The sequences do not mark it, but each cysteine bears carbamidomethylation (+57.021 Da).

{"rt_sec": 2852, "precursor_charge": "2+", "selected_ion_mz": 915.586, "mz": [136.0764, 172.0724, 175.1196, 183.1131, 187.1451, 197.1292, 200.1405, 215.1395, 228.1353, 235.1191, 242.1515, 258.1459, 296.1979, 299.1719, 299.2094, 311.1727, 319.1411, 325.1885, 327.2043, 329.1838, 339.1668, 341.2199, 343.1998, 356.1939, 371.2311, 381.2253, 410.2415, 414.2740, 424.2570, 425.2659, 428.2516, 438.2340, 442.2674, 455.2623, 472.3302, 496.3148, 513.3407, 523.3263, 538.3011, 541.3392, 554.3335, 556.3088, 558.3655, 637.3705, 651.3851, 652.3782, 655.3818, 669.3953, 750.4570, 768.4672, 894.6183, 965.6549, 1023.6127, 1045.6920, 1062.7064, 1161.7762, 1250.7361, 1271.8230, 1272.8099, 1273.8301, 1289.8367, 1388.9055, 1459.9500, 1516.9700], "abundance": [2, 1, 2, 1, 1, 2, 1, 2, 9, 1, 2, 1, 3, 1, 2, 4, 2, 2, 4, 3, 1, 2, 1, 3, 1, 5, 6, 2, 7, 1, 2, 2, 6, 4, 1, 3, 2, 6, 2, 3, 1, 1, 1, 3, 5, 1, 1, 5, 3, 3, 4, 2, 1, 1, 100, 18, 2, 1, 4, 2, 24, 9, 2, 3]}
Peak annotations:
y10	1062.7064
y12	1289.8367
y11	1161.7762
y13	1388.9055
int(VQ)	228.1353
b5-H2O	424.2570
b6-H2O	523.3263
b5	442.2674
b7-H2O	651.3851
b7	669.3953
y12-NH3	1272.8099
int(VQV)	327.2043
y8	894.6183
y15	1516.9700
b8-H2O	750.4570
int(TVGA)	329.1838
b6	541.3392
b8	768.4672
b3-H2O	296.1979
int(GAVQ)	356.1939
int(QVP)	325.1885
b2-H2O	197.1292
a6	513.3407
a5	414.2740
b2	215.1395
y9	965.6549
y14	1459.9500
y1	175.1196
int(TVG)	258.1459
b4	371.2311
y10-NH3	1045.6920
y4	472.3302
int(AVQ)	299.1719
int(VQ-CO)	200.1405
a2	187.1451
Proposed peptide: LTVGAVQVPAPLLVALLR, very strong, 99%
Mods: none; Chemical formula: C86H152N22O21; Monoisotopic mass: 1829.1502 Da; Share of listed intensity explained: 81%; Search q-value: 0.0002; Species: Equus caballus; Observed mass: 1829.157 Da

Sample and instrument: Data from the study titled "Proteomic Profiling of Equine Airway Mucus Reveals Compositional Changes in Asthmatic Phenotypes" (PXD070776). Origin (species): Equus caballus. The sample: material: airway mucus from bronchoalveolar lavage fluid; extract: Alcian Blue precipitated mucus pellet, FASP tryptic digest. Proteolysis: trypsin. Fragment spectra were generated by HCD and measured on Q Exactive HF.